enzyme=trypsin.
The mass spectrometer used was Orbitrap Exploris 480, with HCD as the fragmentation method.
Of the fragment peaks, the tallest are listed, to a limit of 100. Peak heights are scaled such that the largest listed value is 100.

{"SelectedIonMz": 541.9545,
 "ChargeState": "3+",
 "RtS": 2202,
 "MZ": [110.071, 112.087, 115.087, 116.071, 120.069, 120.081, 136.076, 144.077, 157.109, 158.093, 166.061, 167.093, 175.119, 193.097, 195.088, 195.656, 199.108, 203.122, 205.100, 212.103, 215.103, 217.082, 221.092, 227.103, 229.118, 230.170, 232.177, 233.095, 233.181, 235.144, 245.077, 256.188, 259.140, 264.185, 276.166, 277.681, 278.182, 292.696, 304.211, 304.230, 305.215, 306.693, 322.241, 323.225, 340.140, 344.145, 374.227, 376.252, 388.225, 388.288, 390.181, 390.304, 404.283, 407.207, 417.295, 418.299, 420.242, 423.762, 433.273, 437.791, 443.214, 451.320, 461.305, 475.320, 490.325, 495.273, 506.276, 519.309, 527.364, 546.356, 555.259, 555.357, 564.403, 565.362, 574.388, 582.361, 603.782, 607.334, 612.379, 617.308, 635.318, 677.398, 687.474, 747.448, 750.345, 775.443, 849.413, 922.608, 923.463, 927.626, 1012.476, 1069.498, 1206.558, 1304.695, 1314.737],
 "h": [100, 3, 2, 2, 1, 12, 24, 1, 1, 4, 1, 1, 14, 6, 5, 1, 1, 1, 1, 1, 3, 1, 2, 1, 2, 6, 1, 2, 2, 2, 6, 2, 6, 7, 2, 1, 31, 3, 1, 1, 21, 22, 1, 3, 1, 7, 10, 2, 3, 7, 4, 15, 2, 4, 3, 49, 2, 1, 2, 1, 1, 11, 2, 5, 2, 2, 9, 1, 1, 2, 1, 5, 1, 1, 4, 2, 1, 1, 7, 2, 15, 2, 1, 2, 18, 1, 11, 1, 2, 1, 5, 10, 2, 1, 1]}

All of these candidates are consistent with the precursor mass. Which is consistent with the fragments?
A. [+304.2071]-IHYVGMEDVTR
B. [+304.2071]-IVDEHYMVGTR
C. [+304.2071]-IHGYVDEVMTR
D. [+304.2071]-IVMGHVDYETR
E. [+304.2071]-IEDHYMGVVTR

Answer: C ([+304.2071]-IHGYVDEVMTR). b and y ion matches: 9 for A, 5 for B, 19 for C, 5 for D and 5 for E.

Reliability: 99%
Fragment ions:
  110.071 immonium H
  418.299 b1
  278.182 b2^2
  136.076 immonium Y
  306.693 b3^2
  305.215 tag ion
  750.345 y6
  635.318 y5
  390.304 a1
  175.119 y1
  849.413 y7
  1069.498 y9
  506.276 y4
  344.145 int. VDE
  612.379 b3
  259.140 y2-17
  245.077 int. DE
  193.097 int. GY-28
  1012.476 y8
  555.357 b2
  195.088 int. HG
  407.207 y3
  158.093 y1-17
  390.181 y3-17
  388.225 b4^2
  112.087 immonium R-17
  215.103 int. VD
  617.308 y5-18
  495.273 b6^2
  276.166 y2
  221.092 int. GY
  233.095 int. MT
  1206.558 y10
  747.448 a4
  229.118 int. EV
  527.364 a2
  205.100 int. MT-28
  775.443 b4
  217.082 int. DE-28
  167.093 int. HG-28
  603.782 y10^2
  443.214 int. VDEV
  157.109 y1-18